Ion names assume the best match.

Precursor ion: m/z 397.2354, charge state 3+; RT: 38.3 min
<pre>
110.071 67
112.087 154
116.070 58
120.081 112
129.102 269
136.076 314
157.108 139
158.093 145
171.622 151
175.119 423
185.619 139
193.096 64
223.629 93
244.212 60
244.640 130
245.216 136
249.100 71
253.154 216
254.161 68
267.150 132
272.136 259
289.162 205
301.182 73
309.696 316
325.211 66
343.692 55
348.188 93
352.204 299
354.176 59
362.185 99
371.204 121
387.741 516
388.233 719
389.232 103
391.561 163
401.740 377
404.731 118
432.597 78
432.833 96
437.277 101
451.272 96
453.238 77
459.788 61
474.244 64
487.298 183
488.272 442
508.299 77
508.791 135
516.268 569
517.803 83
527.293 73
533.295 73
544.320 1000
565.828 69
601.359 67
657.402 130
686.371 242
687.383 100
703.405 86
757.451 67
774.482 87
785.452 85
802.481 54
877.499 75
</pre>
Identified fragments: 175.119 (y1 +R), 289.162 (y2 +N), 388.233 (y3 +V), 487.298 (y4 +V), 544.320 (y5 +G), 657.402 (y6 +I), 877.499 (y8 +GY), 157.108 (b2++ +RR), 185.619 (b3++ +G), 533.295 (b4 +Y), 267.150 (b4++), 703.405 (b6 +IG), 352.204 (b6++), 802.481 (b7 +V), 401.740 (b7++), 451.272 (b8++ +V), 508.299 (b9++ +N), 158.093 (y1-NH3), 272.136 (y2-NH3), 371.204 (y3-NH3), 527.293 (y5-NH3), 508.791 (y9-NH3++), 516.268 (b4-NH3), 686.371 (b6-NH3), 343.692 (b6-NH3++), 785.452 (b7-NH3), 391.561 (parent-NH3+++), 112.087 (imm(R-NH3)), 136.076 (imm(Y))
Candidate peptides:
  RRGYIGVVNR - 99%
Modified residues: none; Error: +0.3 ppm; Explained intensity: 60%; Measured neutral mass: 1188.684 Da; Order taken from the database: none

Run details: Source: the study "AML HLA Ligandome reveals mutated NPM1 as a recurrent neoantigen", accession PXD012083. Species sampled: Homo sapiens. Sample conditions: material: peripheral blood mononuclear cells; clinical group: acute myeloid leukemia; extract: HLA-bound peptides (immunoprecipitation). The experiment did not involve protease digestion of the sample. Peptides were fragmented with HCD.